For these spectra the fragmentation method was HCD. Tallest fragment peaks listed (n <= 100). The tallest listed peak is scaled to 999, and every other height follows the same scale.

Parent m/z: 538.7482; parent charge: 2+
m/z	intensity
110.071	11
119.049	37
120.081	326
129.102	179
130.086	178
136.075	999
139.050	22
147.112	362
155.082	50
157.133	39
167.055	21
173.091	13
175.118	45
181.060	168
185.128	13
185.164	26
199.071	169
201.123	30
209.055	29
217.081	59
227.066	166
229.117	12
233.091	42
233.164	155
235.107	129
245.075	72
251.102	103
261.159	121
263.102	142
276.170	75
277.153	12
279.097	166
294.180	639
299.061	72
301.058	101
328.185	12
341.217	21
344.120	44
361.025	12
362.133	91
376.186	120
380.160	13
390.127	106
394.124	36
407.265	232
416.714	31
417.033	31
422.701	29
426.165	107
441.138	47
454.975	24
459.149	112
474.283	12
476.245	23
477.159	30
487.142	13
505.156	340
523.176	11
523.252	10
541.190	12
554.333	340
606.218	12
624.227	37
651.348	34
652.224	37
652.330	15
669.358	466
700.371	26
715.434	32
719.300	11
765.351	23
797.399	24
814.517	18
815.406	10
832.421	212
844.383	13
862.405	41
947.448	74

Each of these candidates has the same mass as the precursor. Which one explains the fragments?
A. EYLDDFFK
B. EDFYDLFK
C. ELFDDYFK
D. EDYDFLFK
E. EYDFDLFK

(D)

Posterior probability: 99%
Fragment annotation: y(1) 147.112, y(2) 294.180, y(3) 407.265, y(4) 554.333, y(5) 669.358, y(6) 832.421, y(6)++ 416.714, y(7) 947.448, b(2) 245.075, y(1)-H2O 129.102, y(1)-NH3 130.086, y(2)-H2O 276.170, y(2)-NH3 277.153, y(5)-H2O 651.348, y(5)-NH3 652.330, b(2)-H2O 227.066, b(3)-H2O 390.127, b(4)-H2O 505.156, b(5)-H2O 652.224, a(2) 217.081, int. FL-CO 233.164, int. DF-CO 235.107, int. DY-CO 251.102, int. FL 261.159, int. DF 263.102, int. DY 279.097, int. DFL 376.186, int. DYD 394.124, int. YDF 426.165, int. DFLF 523.252, int. DYDF 541.190, imm. F 120.081, imm. Y 136.075